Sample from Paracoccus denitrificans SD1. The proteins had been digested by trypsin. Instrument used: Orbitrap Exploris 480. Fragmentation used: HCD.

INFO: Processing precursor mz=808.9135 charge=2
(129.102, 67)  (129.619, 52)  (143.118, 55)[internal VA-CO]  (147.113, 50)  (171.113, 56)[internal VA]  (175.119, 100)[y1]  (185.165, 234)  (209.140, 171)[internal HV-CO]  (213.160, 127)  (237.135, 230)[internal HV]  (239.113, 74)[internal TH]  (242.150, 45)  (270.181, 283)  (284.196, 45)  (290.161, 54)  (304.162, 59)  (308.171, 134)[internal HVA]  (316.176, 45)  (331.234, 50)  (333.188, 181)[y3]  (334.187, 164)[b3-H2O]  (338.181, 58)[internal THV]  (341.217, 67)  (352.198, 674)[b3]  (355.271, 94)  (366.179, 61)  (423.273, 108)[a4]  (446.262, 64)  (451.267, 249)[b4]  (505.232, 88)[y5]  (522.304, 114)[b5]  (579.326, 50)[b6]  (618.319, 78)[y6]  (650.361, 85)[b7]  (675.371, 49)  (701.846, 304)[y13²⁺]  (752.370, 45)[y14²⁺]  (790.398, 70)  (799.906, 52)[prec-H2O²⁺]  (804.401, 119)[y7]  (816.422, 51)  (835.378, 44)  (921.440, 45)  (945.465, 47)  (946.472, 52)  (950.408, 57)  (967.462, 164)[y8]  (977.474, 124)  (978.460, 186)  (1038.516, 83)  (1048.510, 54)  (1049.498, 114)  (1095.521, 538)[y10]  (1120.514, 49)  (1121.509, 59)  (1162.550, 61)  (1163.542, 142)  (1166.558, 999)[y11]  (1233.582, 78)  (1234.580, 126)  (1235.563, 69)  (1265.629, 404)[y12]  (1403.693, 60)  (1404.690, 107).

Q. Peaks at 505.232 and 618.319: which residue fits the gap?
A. A gap of 113.087 fits leucine or isoleucine (L/I), residue mass 113.084.

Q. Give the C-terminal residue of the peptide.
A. Arginine (R).

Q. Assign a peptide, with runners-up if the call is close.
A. {"LTHVAGAYWLGDASR": "99%"}

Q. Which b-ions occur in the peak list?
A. b3, b4, b5, b6 and b7.

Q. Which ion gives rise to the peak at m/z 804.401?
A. m/z 804.401 is y7: the last 7 residues (WLGDASR), charge 1+.